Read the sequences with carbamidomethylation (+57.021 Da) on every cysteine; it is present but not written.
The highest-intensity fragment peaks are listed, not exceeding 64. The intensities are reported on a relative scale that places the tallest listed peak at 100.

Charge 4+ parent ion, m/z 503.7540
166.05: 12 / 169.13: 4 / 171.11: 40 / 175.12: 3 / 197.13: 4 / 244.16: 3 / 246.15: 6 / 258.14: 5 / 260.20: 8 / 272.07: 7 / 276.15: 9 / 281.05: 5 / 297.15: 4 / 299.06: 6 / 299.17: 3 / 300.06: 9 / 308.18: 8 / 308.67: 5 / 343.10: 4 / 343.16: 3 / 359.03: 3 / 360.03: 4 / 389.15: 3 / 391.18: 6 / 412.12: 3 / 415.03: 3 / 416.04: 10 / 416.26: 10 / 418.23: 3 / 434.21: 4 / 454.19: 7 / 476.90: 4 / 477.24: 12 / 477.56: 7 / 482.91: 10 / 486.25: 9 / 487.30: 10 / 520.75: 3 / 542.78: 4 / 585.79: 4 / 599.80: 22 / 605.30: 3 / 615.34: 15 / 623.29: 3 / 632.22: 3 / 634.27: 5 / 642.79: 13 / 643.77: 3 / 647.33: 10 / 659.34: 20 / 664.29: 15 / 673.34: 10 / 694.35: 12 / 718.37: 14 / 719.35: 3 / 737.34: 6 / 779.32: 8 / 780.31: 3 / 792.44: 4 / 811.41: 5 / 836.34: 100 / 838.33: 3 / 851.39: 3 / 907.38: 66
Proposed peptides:
  KEAKPEPMEEDLPENKK	good, 90%
PTMs: none | Chemical formula: C86H142N22O31S | Mass error: -3.1 ppm | Explained intensity: 9% | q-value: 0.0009
Peak annotations:
166.05: 12 [?] / 169.13: 4 [?] / 171.11: 40 [?] / 175.12: 3 [?] / 197.13: 4 [?] / 244.16: 3 [?] / 246.15: 6 [?] / 258.14: 5 [b2] / 260.20: 8 [?] / 272.07: 7 [?] / 276.15: 9 [?] / 281.05: 5 [?] / 297.15: 4 [?] / 299.06: 6 [?] / 299.17: 3 [y5-H2O++] / 300.06: 9 [?] / 308.18: 8 [y5++] / 308.67: 5 [?] / 343.10: 4 [?] / 343.16: 3 [?] / 359.03: 3 [?] / 360.03: 4 [?] / 389.15: 3 [?] / 391.18: 6 [?] / 412.12: 3 [?] / 415.03: 3 [?] / 416.04: 10 [?] / 416.26: 10 [?] / 418.23: 3 [?] / 434.21: 4 [?] / 454.19: 7 [?] / 476.90: 4 [?] / 477.24: 12 [?] / 477.56: 7 [?] / 482.91: 10 [?] / 486.25: 9 [?] / 487.30: 10 [?] / 520.75: 3 [b9++] / 542.78: 4 [?] / 585.79: 4 [?] / 599.80: 22 [?] / 605.30: 3 [?] / 615.34: 15 [y5] / 623.29: 3 [?] / 632.22: 3 [?] / 634.27: 5 [b11-NH3++] / 642.79: 13 [b11++] / 643.77: 3 [?] / 647.33: 10 [?] / 659.34: 20 [?] / 664.29: 15 [?] / 673.34: 10 [?] / 694.35: 12 [?] / 718.37: 14 [?] / 719.35: 3 [?] / 737.34: 6 [?] / 779.32: 8 [?] / 780.31: 3 [?] / 792.44: 4 [?] / 811.41: 5 [?] / 836.34: 100 [?] / 838.33: 3 [?] / 851.39: 3 [?] / 907.38: 66 [?]
Likely co-fragmented peptide: VAGDCLDEK, charge 2, m/z 503.73; its peaks: b2 171.11 | y2 276.15 | b4 343.16 | y3 391.18 | y5 664.29 | y6 779.32 | y7 836.34 | y8 907.38

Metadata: The sample under study is from Cricetulus griseus. Sample details: strain: CHO-K1 (monoclonal antibody producing); material: cells; medium: SFM-II; treatment: 37 °C (no shift). For digestion, trypsin was used. MS2 spectra: HCD, acquired on Orbitrap Eclipse.